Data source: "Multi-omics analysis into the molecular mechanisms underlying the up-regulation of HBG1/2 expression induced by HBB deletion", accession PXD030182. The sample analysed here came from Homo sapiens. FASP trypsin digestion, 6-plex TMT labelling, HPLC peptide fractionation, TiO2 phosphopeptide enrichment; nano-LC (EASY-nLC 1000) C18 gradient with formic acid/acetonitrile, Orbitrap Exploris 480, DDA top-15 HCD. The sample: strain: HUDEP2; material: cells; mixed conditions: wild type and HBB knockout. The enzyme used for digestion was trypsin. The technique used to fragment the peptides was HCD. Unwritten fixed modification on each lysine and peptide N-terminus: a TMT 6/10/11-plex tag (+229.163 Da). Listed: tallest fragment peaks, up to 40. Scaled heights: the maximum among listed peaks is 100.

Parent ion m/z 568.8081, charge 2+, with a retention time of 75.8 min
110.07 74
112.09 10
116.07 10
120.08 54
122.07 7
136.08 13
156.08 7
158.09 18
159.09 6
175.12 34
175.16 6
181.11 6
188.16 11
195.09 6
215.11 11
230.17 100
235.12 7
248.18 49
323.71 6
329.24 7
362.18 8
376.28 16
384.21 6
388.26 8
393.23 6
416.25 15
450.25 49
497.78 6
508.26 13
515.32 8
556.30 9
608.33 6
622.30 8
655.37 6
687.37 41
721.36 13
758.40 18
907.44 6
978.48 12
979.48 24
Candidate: WVGDAFGR
Probability: 99%
Mods: only the fixed ones | Formula: C50[13C]4H78N13[15N]O13 | Intensity explained: 56% | Backbone bonds with an ion: 5 of 7 | Protein's organism: Homo sapiens
Peak identities: 112.09 is immonium R-NH3, 120.08 is immonium F, 158.09 is y1-NH3, 159.09 is immonium W, 175.12 is y1, 215.11 is y2-NH3, 230.17 is cleaved tag, 362.18 is y3-NH3, 388.26 is a1, 416.25 is b1, 450.25 is y4, 515.32 is b2, 622.30 is y6, 687.37 is b4, 721.36 is y7, 758.40 is b5